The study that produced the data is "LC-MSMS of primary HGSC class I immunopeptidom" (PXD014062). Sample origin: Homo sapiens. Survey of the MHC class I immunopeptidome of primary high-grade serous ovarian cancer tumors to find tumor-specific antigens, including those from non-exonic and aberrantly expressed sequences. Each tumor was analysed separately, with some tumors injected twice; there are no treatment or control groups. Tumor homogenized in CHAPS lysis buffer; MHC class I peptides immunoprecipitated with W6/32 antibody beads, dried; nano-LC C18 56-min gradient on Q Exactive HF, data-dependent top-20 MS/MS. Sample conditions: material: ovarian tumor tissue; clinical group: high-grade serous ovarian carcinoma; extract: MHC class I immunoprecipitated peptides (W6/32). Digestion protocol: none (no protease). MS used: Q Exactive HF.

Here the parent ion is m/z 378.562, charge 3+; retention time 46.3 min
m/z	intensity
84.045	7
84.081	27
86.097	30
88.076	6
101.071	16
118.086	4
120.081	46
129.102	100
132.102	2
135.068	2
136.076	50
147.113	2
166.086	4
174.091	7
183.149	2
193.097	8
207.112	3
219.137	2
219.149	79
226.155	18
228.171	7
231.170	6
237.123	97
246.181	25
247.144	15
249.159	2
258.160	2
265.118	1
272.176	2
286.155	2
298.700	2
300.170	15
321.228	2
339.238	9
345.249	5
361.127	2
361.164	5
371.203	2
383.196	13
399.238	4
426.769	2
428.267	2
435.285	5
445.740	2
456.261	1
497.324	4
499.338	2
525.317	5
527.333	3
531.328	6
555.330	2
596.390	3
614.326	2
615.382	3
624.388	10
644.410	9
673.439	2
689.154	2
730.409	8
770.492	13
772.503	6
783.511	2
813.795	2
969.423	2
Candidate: TYPKIWVKV
Conf.: confident, 99%
Calculated monoisotopic mass: 1132.6645 Da
Matched intensity: 42%
Bonds covered: 7 of 8
Species: Homo sapiens
Measured neutral mass: 1132.664 Da
Peak annotations:
84.081 → K-NH3 immonium
86.097 → L/I immonium
118.086 → y1
136.076 → Y immonium
228.171 → y2-H2O
237.123 → a2
246.181 → y2
265.118 → b2
339.238 → internal PKI
345.249 → y3
399.238 → internal IWV
426.769 → y7-NH3^2
428.267 → internal KIW
435.285 → y7^2
525.317 → internal PKIW
527.333 → internal KIWV
531.328 → y4
624.388 → internal PKIWV
644.410 → y5
772.503 → y6